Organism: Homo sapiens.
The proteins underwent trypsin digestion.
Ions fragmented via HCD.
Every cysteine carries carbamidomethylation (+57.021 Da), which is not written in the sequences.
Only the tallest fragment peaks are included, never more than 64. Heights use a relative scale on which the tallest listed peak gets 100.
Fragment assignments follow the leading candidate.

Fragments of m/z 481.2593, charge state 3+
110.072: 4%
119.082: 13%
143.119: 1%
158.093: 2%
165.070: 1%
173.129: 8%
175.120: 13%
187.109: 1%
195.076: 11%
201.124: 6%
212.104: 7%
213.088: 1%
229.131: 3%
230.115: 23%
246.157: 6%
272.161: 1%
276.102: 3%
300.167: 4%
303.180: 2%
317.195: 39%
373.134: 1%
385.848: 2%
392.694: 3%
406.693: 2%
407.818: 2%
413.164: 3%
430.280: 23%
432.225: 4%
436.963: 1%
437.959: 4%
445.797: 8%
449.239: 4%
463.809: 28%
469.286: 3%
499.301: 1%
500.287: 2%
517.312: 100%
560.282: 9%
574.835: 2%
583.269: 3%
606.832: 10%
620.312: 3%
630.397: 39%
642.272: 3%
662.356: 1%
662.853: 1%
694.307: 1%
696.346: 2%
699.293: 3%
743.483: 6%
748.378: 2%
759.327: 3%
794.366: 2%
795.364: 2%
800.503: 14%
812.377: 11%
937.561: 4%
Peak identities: y1 = 175.120, y2 = 246.157, y3 = 317.195, y4 = 430.280, y5 = 517.312, y6 = 630.397, y7 = 743.483, y8 = 800.503, y9 = 937.561, y9 2+ = 469.286, y11 2+ = 606.832, b2 = 230.115, b5 = 642.272, b6 = 699.293, b7 = 812.377, b7 2+ = 406.693, y1-NH3 = 158.093, y2-NH3 = 229.131, y3-NH3 = 300.167, y5-H2O = 499.301, y5-NH3 = 500.287, y11-CH4SO 2+ = 574.835, y12-NH3 2+ = 662.356, b2-H2O = 212.104, b2-NH3 = 213.088, b7-CH4SO = 748.378, b7-H2O = 794.366, internal IS-CO = 173.129, internal IS = 201.124, internal SIA = 272.161, internal QM[Oxidation] = 276.102, internal M[Oxidation]QH = 413.164, H immonium = 110.072, y12-NH3 2+ iso1 = 662.853, b7-H2O iso1 = 795.364
Candidate sequences:
1. TQM[Oxidation]QHGLISIAAR, 99%
Precursor mass error: +3.7 ppm
Backbone bonds with an ion: 10 of 12
Measured neutral mass: 1440.756 Da
Residues whose order the peaks leave open: T1-Q2, M3-Q4